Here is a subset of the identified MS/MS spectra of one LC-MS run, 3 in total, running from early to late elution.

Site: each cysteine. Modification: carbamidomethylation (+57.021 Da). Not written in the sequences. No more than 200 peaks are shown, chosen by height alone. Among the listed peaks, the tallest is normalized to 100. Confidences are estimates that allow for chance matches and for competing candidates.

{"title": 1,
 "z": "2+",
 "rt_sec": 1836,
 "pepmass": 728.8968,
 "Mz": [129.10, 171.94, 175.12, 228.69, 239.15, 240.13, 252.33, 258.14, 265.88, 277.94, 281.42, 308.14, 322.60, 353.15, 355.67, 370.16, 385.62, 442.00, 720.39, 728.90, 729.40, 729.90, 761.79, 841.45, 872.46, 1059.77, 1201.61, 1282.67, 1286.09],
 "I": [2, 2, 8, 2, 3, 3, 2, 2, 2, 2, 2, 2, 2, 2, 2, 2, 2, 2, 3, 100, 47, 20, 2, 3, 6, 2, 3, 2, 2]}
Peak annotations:
175.12: y1 +R
872.46: y8
1201.61: y11 +SLE
841.45: b8
1282.67: b12
239.15: b2-17
720.39: precursor-17(2+)
728.90: precursor(2+)
729.40: precursor(2+) isotope
729.90: precursor(2+) 2nd isotope
Hits:
1) VRSLEAANAQLER, 90%

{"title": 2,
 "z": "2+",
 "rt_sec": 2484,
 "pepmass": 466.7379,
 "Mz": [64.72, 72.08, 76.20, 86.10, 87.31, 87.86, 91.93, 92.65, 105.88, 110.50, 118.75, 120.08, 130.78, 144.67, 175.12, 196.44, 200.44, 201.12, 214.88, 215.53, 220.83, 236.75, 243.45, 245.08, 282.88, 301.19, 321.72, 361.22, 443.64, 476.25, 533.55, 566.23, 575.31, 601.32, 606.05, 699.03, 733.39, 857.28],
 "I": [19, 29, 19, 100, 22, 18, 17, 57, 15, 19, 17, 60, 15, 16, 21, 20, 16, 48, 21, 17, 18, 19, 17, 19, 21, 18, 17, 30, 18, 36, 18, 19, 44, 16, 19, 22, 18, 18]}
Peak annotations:
175.12: y1 +R
361.22: y3 +SV
476.25: y4 +D
575.31: y5 +V
245.08: b2 +ED
72.08: immonium V
86.10: immonium L/I
Hits:
1) EDIVDSVR, 99%

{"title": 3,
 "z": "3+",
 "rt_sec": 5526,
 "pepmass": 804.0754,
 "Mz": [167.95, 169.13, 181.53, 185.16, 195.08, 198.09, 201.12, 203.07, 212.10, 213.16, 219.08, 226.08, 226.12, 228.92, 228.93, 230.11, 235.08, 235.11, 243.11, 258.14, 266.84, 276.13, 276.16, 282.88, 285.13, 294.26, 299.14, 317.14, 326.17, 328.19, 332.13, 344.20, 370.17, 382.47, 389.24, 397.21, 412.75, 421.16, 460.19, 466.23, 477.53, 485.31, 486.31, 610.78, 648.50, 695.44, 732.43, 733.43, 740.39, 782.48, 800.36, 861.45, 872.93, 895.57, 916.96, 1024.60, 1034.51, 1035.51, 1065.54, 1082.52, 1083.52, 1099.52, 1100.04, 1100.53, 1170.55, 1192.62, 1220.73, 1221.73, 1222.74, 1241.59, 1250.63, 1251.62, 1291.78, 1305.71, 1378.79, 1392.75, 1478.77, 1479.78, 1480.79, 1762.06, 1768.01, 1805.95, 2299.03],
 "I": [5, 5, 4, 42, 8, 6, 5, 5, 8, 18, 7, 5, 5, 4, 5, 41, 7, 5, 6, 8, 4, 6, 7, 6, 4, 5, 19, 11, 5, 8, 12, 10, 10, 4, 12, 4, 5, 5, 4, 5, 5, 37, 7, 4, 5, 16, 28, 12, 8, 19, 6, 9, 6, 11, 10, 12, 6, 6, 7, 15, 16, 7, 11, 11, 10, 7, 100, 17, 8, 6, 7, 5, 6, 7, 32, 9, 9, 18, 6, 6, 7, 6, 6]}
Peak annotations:
276.16: y2 +EK
389.24: y3 +L
732.43: y6 +PFV
1478.77: y13
213.16: b2 +VL
328.19: b3 +D
258.14: y2-18
397.21: b4-18
185.16: a2
733.43: y6 isotope
Hits:
1) VLDSFQNQSSLDSEKPFVLEK, 90%
Likely interfering peptide: TQSAPVELSPLPQLK (2+, m/z 804.45): b2 230.11, b3 317.14, y4 485.31, y6 695.44, y7 782.48, y8 895.57, y9 1024.60, y11 1220.73, y13 1378.79

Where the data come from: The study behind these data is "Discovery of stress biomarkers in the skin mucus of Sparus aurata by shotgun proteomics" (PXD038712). Source organism: Sparus aurata. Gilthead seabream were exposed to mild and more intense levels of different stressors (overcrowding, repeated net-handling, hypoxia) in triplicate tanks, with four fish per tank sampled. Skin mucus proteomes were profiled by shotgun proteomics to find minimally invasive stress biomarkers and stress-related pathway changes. Experimental condition: material: skin mucus; treatment: hypoxia. Protease used: trypsin. Acquired on Q Exactive.